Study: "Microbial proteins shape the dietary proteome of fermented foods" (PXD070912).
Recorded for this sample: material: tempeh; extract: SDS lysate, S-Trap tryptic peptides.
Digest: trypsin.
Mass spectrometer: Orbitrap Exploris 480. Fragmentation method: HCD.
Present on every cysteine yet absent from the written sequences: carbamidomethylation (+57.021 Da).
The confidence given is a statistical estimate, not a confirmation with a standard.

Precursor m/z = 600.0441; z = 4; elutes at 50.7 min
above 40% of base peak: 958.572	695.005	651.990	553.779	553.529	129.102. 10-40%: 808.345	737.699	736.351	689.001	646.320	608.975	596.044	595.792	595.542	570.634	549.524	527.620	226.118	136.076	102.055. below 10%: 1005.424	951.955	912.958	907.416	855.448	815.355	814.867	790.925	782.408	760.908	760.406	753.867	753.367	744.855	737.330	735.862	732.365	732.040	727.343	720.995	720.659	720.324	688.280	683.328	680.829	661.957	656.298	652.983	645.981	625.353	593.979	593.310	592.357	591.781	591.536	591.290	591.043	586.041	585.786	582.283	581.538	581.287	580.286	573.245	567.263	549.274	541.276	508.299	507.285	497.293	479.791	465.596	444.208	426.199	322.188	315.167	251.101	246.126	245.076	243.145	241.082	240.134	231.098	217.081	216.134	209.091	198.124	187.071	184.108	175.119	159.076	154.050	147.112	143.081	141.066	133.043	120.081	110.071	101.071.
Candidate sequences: {"GEKEEDEGEQPRPFPFPRPR": "99%"}
Mods: none
Formula: C105H157N31O34
Mass error: -1.5 ppm
Share of listed intensity explained: 44%
Precursor neutral mass: 2396.147 Da
Peptide ends: one end was not made by the enzyme
Order not shown by the fragments: G8-E9, Q10-R12, P13-F14, P15-P19
Interpreted peaks:
101.071 immonium Q
102.055 immonium E
120.081 immonium F
159.076 a2
175.119 y1
187.071 b2
315.167 b3
426.199 b4-18
444.208 b4
465.596 y11^3+
507.285 y8^2+
508.299 y4-17
527.620 y13^3+
553.529 y18^4+
553.779 y18^4+ isotope
570.634 y14^3+
573.245 b5
585.786 y19^4+
586.041 y19^4+ isotope
595.542 p-18^4+
595.792 p-17^4+
596.044 p-17^4+ isotope
608.975 y15^3+
625.353 y10-17^2+
651.990 y16^3+
688.280 b6
695.005 y17^3+
737.699 y18^3+
782.408 y13-17^2+
790.925 y13^2+
814.867 b14^2+
855.448 y14^2+
912.958 y15^2+